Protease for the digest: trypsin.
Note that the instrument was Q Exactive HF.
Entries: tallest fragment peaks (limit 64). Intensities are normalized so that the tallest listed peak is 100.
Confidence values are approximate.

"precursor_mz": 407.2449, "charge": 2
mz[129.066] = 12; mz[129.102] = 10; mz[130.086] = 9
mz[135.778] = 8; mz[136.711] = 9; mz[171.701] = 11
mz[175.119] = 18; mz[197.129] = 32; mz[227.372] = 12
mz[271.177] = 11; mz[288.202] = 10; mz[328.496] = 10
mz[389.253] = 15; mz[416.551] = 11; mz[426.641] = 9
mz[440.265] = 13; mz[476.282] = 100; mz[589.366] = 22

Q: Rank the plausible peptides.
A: [Gln->pyro-Glu]-QIISTIR
Assignment confidence: 99%
Other contenders: none found

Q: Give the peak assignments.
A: y1 175.119; y2 288.202; y3 389.253; y4 476.282; y5 589.366; y2-NH3 271.177; a2 197.129

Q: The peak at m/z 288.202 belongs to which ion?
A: That peak, m/z 288.202, is y2: the last 2 residues (IR), charge 1+.

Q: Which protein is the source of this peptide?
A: Squalene synthase (FDFT1, P37268), residues 361 to 367.